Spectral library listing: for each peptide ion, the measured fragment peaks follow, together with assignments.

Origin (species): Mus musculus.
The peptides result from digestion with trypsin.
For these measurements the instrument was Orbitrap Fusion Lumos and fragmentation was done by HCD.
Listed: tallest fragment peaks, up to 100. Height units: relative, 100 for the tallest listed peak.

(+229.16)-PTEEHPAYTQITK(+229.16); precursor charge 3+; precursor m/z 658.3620
[
1154.562;2 <b8>
1150.666;10 <y8>
1126.572;2 <a8>
1053.614;9 <y7>
991.505;3 <b7>
982.577;26 <y6>
965.555;2 <y6-NH3>
964.568;3 <y6-H2O>
963.508;1 <a7>
938.551;1
920.471;2 <b6>
909.486;2
823.414;76 <b5>
822.412;2
819.513;37 <y5>
805.404;4 <b5-H2O>
801.505;2 <y5-H2O>
795.420;34 <a5>
779.425;4
775.486;2
766.465;1
758.463;2
740.450;2
718.466;22 <y4>
701.439;14 <y4-NH3>
700.455;3 <y4-H2O>
692.342;3 <b10^2>
686.356;100 <b4>
685.355;2
683.335;2 <b10-H2O^2>
678.341;1
669.294;1
642.365;2
636.826;2
627.818;2
626.365;2
619.306;15 <b9-H2O^2>
614.443;2
606.299;2
600.394;1
590.408;33 <y3>
577.788;8 <b8^2>
574.340;1
572.396;1 <y3-H2O>
566.830;1 <y8-H2O^2>
563.791;6
562.339;1
561.267;3 <int(PAYTQ)>
557.350;2
557.313;22 <b3>
543.256;2
539.303;2 <b3-H2O>
529.319;5 <a3>
496.256;33 <b7^2>
482.259;12
477.324;54 <y2>
476.321;1
460.738;15 <b6^2>
459.313;2 <y2-H2O>
450.235;2
448.297;6
433.297;3
433.209;2 <int(PAYT)>
430.287;4
428.270;4 <b2>
415.198;6
412.211;46 <b5^2>
403.206;3 <b5-H2O^2>
400.276;2 <a2>
398.214;13
393.178;2 <int(YTQ)>
376.276;25 <y1>
375.168;2 <int(YTQ-H2O)>
350.731;2 <y4-H2O^2>
343.254;14
332.161;7 <int(PAY)>
329.239;1
318.146;1
315.259;9
306.156;1 <int(HPA)>
304.166;2
267.109;2 <int(EH)>
265.118;1 <int(YT)>
249.098;1 <int(EH-H2O)>
247.107;1 <int(YT-H2O)>
235.119;3 <int(HP)>
230.170;34 <whole tag>
230.113;4 <int(TQ)>
221.104;2
212.103;2 <int(TQ-H2O)>
207.112;1
178.206;6
178.199;5
176.159;2
175.119;2
173.150;2
169.097;14 <int(PA)>
141.102;9 <int(PA-CO)>
136.076;7 <immonium Y>
120.081;6
]
Reliability: firm

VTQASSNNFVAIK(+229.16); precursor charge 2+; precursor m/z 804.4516
[
1279.718;9 <y10>
1262.693;4 <y10-NH3>
1208.681;18 <y9>
1191.655;5 <y9-NH3>
1190.670;2 <y9-H2O>
1172.662;2
1121.648;15 <y8>
1104.624;4 <y8-NH3>
1045.587;2
1034.619;12 <y7>
1017.592;4 <y7-NH3>
920.575;16 <y6>
903.549;3 <y6-NH3>
887.386;2
816.518;2
806.533;28 <y5>
776.449;4
732.294;4
731.310;2
715.268;1
704.458;2
703.303;4
686.278;2
685.291;2
675.309;2
669.448;2
659.465;61 <y4>
657.377;2
632.266;2
621.262;2
604.272;2
600.356;3
585.227;3
570.381;3
568.199;2
560.397;100 <y3>
550.225;3
545.235;2
542.386;2 <y3-H2O>
533.198;2
518.294;2
515.187;2
505.204;2
499.344;2
489.360;49 <y2>
470.199;2
463.194;4 <int(SNNF)>
457.168;2
453.172;2
442.230;2
403.157;2 <int(SSNN)>
401.145;2
400.219;5 <b4>
386.260;3
386.130;2
382.209;2 <b4-H2O>
376.276;77 <y1>
376.162;5 <int(NNF)>
375.272;2
370.172;4
361.187;3 <int(NFV)>
359.249;2 <y1-NH3>
353.146;2
345.197;5
339.130;2
329.182;6 <b3>
318.181;2 <int(FVA)>
316.125;3 <int(SNN)>
313.243;2
311.171;22 <b3-H2O>
311.135;2
301.151;9 <int(TQA)>
299.099;2
290.239;3
287.135;3 <int(QAS)>
285.119;5
283.140;2 <int(TQA-H2O)>
270.108;4
269.124;4 <int(QAS-H2O)>
262.119;2 <int(NF)>
252.098;2
240.098;5
234.123;2 <int(NF-CO)>
230.170;23 <whole tag>
230.113;12 <int(TQ)>
229.093;3 <int(NN)>
212.103;4 <int(TQ-H2O)>
202.082;3 <int(SN)>
201.123;4 <b2>
200.103;7 <int(QA)>
195.076;3
183.113;11 <b2-H2O>
183.076;3
182.092;3
178.205;12
178.198;6
173.128;5 <a2>
172.108;4 <int(QA-CO)>
155.081;3
120.081;2 <immonium F>
]
Reliability: firm

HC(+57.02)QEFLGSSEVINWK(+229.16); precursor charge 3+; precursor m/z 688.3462
[
1275.547;14
1274.543;9 <b11>
1247.552;6
1246.549;3 <a11>
1229.530;3
1176.479;34 <b10 M+1>
1175.476;27 <b10>
1158.468;18 <b10-H2O M+1>
1157.466;14 <b10-H2O>
1148.484;7
1147.484;4 <a10>
1139.458;2
1047.436;8
1046.435;5 <b9>
1029.427;14 <b9-H2O M+1>
1028.423;13 <b9-H2O>
1011.414;9
1010.414;7
959.403;11 <b8>
941.392;13 <b8-H2O>
925.546;3
889.553;9
888.550;8 <y5>
872.526;3 <y5-NH3 M+1>
872.370;21 <b7>
871.523;3 <y5-NH3>
845.378;4
815.349;43 <b6>
800.450;4
797.340;4 <b6-H2O>
789.481;42 <y4>
787.355;12 <a6>
772.455;13 <y4-NH3>
702.266;64 <b5>
684.255;4 <b5-H2O>
676.397;88 <y3>
674.270;10 <a5>
659.371;21 <y3-NH3>
572.339;3
570.735;3
565.208;5 <int(C(+57.02)QEF)>
562.354;84 <y2>
561.354;3
555.197;42 <b4>
548.180;3
545.330;3 <y2-NH3>
527.203;4 <a4>
505.710;4
447.313;4
437.191;7
436.689;5 <b7^2>
426.155;10 <b3>
418.139;12 <int(C(+57.02)QE)>
408.179;6 <b6^2>
408.144;9 <b3-H2O>
405.177;5 <int(QEF)>
402.255;4
401.112;4
386.732;4 <y4-NH3^2>
386.262;3
376.275;100 <y1>
337.639;4
328.633;3
325.115;5
321.676;6
317.136;6
316.151;2 <int(SEV)>
313.243;4
309.155;4
298.097;25 <b2>
289.096;9 <int(C(+57.02)Q)>
286.103;4
281.070;4
278.102;3 <b4^2>
273.168;7 <y2-NH3^2>
273.135;5
272.071;3
268.093;3
259.092;5
258.108;8 <int(QE)>
248.180;11
240.134;4
230.170;40 <whole tag>
228.134;4 <int(IN)>
217.082;10 <int(SE)>
214.082;4
201.123;5
199.071;9 <int(SE-H2O)>
196.071;9
185.165;5
183.112;4
178.204;25
178.198;8
173.149;3
159.091;12 <immonium W>
157.060;5
155.093;7
136.075;7
132.081;3
120.081;26 <immonium F>
]
Reliability: firm

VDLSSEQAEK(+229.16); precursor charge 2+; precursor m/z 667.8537
[
1235.628;3 <y9>
1198.916;2
1180.651;10
1177.640;8
1176.641;3
1120.601;2 <y8>
1105.603;4
1018.574;2
1007.521;42 <y7>
1006.470;3
989.513;5 <y7-H2O>
977.512;2
971.500;5
960.486;3
959.500;3
920.488;49 <y6>
905.489;6
903.462;5 <y6-NH3>
902.476;7 <y6-H2O>
884.466;2
879.419;5
878.416;4
833.456;34 <y5>
815.446;12 <y5-H2O>
798.421;9
788.435;5
765.375;2
704.414;60 <y4>
687.387;39 <y4-NH3>
686.403;17 <y4-H2O>
676.384;2
659.391;6
658.884;2
649.830;2
604.342;3
588.355;3
576.355;100 <y3>
558.344;3 <y3-H2O>
547.340;5
517.318;4
514.214;4
505.318;77 <y2>
487.308;12 <y2-H2O>
447.313;2
430.286;5
415.218;5 <b4>
413.167;3
408.719;2 <y5-NH3^2>
397.208;4 <b4-H2O>
385.171;3
379.197;2
376.276;81 <y1>
371.156;3
370.197;3
369.213;2
367.161;3
345.141;7 <int(SEQ)>
343.705;7
330.270;2
329.145;3 <int(EQA)>
328.187;9 <b3>
326.135;3
317.202;4
316.150;8 <int(DLS)>
313.243;2
311.135;3 <int(EQA-H2O)>
304.114;3 <int(SSE)>
302.134;3
299.123;4
298.140;11 <int(DLS-H2O)>
286.103;14 <int(SSE-H2O)>
281.113;2
270.145;6
268.092;3
258.108;7 <int(EQ)>
257.113;5
244.157;3
240.098;10 <int(EQ-H2O)>
239.103;2
230.170;45 <whole tag>
229.118;12 <int(DL)>
217.082;7 <int(SE)>
215.139;4
215.102;33 <b2>
201.123;21 <int(LS)>
199.071;4 <int(SE-H2O)>
189.087;5 <int(SE-CO)>
187.144;9
187.107;14 <a2>
183.113;5 <int(LS-H2O)>
178.204;17
178.198;4
175.119;4
175.071;4 <int(SS)>
173.128;4 <int(LS-CO)>
169.097;4
157.061;2 <int(SS-H2O)>
155.082;3
147.076;3 <int(SS-CO)>
141.102;2
]
Reliability: firm

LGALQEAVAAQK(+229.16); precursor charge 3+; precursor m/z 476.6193
[
839.489;2
816.514;4 <y6>
782.439;2 <b8>
745.477;6 <y5>
724.463;4
683.372;13 <b7>
669.356;3
665.360;3 <b7-H2O>
655.377;3 <a7>
646.408;36 <y4>
638.351;4
637.431;2
629.382;4
612.335;12 <b6>
595.309;2 <b6-NH3>
594.325;3 <b6-H2O>
584.340;2 <a6>
575.371;44 <y3>
570.288;7
567.314;4
558.345;5 <y3-NH3>
555.313;3
553.262;4
552.277;2
541.298;2
540.335;2
525.267;2
513.267;2
504.334;56 <y2>
499.251;5
492.233;2
489.360;8
487.308;37 <y2-NH3>
486.324;7 <y2-H2O>
483.293;7 <b5>
482.225;10
481.240;2
473.329;6
466.266;3 <b5-NH3>
464.214;3
454.230;2
442.230;8 <int(ALQE)>
440.177;3
438.271;3
428.214;2 <int(QEAV)>
426.271;2
425.203;3
424.219;5
411.188;6
410.203;2
397.208;4
383.192;2
376.276;100 <y1>
372.261;2
371.193;7 <int(LQE)>
370.209;4 <int(GALQ)>
369.141;3
359.249;2 <y1-NH3>
355.234;6 <b4>
354.166;3
353.182;8 <int(LQE-H2O)>
331.254;2
329.146;13 <int(QEA)>
327.239;7 <a4>
326.171;2
325.187;3
313.244;2
313.187;6 <int(ALQ)>
312.119;5
311.135;5 <int(QEA-H2O)>
310.213;2
308.161;2
306.671;3
300.156;2 <int(EAV)>
282.145;2 <int(EAV-H2O)>
279.676;2 <y3-NH3^2>
271.163;3
268.166;4
258.109;11 <int(QE)>
252.671;2 <y2^2>
248.181;3
244.157;12 <y2-NH3^2>
243.665;12
242.150;31 <b3>
241.082;5
240.098;2 <int(QE-H2O)>
230.170;28 <whole tag>
229.118;3
207.113;3
201.087;3 <int(EA)>
200.103;3 <int(AQ)>
197.128;5
183.076;3 <int(EA-H2O)>
178.202;5
171.113;13 <b2>
157.134;3
143.118;5 <a2>
143.081;4 <int(AA)>
136.076;2
120.081;5
]
Reliability: firm